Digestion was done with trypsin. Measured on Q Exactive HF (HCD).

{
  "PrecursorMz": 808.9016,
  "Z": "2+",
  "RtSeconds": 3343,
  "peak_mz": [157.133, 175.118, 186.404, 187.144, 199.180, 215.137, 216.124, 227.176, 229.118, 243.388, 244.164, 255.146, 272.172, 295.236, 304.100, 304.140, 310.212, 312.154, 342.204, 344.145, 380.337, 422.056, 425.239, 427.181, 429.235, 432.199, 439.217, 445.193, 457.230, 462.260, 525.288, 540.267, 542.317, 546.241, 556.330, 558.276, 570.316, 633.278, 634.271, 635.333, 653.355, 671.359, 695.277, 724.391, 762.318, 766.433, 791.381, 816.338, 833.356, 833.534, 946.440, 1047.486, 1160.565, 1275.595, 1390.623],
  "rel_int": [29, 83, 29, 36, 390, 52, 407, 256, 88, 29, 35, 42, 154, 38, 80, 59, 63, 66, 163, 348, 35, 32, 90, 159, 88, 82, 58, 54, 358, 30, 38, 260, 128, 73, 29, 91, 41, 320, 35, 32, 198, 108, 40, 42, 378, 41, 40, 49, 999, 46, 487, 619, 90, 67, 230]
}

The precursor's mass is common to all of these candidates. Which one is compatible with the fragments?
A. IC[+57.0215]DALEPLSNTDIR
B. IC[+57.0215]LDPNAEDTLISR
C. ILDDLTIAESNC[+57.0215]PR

Answer C: ILDDLTIAESNC[+57.0215]PR.

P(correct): 0.99
Identified fragments:
mz,ion
175.118,y1
187.144,int LT-28
199.180,a2
215.137,int LT
227.176,b2
229.118,int LD
255.146,y2-17
272.172,y2
342.204,b3
344.145,int LDD
429.235,a4
432.199,y3
439.217,b4-18
445.193,int DDLT
457.230,b4
542.317,a5
546.241,y4
570.316,b5
633.278,y5
653.355,b6-18
671.359,b6
762.318,y6
766.433,b7-18
816.338,y7-17
833.356,y7
946.440,y8
1047.486,y9
1160.565,y10
1275.595,y11
1390.623,y12